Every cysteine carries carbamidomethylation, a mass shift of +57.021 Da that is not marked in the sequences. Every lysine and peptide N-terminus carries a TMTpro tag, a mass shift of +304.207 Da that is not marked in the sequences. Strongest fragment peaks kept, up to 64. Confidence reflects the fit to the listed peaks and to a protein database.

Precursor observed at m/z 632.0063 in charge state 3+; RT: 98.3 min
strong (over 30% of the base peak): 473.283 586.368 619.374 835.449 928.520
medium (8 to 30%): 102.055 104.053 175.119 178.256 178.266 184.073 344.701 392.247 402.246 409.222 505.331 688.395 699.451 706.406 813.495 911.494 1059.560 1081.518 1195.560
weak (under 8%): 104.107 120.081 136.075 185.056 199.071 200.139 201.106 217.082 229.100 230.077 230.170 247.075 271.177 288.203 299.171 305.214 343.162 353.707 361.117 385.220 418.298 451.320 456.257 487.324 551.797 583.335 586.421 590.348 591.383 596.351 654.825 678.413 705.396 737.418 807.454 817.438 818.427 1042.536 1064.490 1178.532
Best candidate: SLNSEMDNILANLR, probability 99%
Mods: only the fixed ones
Protein: Trifunctional enzyme subunit alpha, mitochondrial (Hadha, Q8BMS1)
Protein positions: 647-660
Taxon: Mus musculus
Neutral mass: 1892.997 Da
Order not fixed by the main ion series: none
Explained peaks:
imm(E)	102.06
imm(M)	104.05
y1	175.12
int(SE-H2O)	199.07
int(SE)	217.08
int(DN)	230.08
int(MD)	247.08
y2-NH3	271.18
y2	288.20
int(LAN)	299.17
cleaved tag	305.21
int(DNI)	343.16
int(MDN)	361.12
y3-NH3	385.22
b1	392.25
y3	402.25
y4-NH3	456.26
y4	473.28
b2-H2O	487.32
b2	505.33
y5	586.37
a3	591.38
b3	619.37
a4	678.41
b4-H2O	688.40
y6	699.45
b4	706.41
a5	807.45
y7	813.50
b5-H2O	817.44
b5-NH3	818.43
b5	835.45
y8-NH3	911.49
y8	928.52
y9-NH3	1042.54
y9	1059.56
b7-NH3	1064.49
b7	1081.52
b8-NH3	1178.53
b8	1195.56

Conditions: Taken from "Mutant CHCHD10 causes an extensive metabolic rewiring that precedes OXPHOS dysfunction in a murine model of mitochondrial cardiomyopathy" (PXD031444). Sample organism: Mus musculus. The sample: material: heart. Cleaved with trypsin. The fragmentation method was HCD, and the measurements were made on Orbitrap Fusion Lumos.